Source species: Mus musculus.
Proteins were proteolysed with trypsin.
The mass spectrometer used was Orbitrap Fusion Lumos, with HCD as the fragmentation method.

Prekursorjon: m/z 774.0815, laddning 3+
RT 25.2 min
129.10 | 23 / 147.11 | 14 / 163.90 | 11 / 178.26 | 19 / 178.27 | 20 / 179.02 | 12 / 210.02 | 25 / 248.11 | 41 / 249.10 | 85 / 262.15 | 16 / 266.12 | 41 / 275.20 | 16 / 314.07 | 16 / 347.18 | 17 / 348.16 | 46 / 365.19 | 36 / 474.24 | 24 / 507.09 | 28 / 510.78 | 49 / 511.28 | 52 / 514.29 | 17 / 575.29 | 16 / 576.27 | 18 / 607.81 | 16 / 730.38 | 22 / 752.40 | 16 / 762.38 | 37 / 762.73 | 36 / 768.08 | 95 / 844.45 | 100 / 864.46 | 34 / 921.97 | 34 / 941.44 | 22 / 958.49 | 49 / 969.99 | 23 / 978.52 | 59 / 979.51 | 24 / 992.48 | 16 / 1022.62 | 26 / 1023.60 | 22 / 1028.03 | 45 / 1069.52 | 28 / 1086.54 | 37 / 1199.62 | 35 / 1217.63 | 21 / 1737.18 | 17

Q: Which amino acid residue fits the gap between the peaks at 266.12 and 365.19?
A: The gap comes to 99.07. The residue that fits is valine (V), residue mass 99.07.

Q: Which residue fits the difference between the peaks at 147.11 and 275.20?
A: The residue matching the gap of 128.09 is lysine (K), residue mass 128.09.

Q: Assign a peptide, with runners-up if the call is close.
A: {"QHVIDGEKTIIQNPTDQQKK": 0.99}

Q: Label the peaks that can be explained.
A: y1-H2O (129.10), y1 (147.11), b2-H2O (248.11), b2-NH3 (249.10), b2 (266.12), y2 (275.20), b3-H2O (347.18), b3-NH3 (348.16), b3 (365.19), y4-NH3 (514.29), b5-H2O (575.29), b5-NH3 (576.27), y6-NH3 (730.38), p-H2O+++ (768.08), y7 (844.45), y15++ (864.46), y16++ (921.97), y8-NH3 (941.44), y8 (958.49), y17-NH3++ (969.99), y17++ (978.52), y18++ (1028.03), y9-NH3 (1069.52), y9 (1086.54), y10 (1199.62), b11-NH3 (1217.63)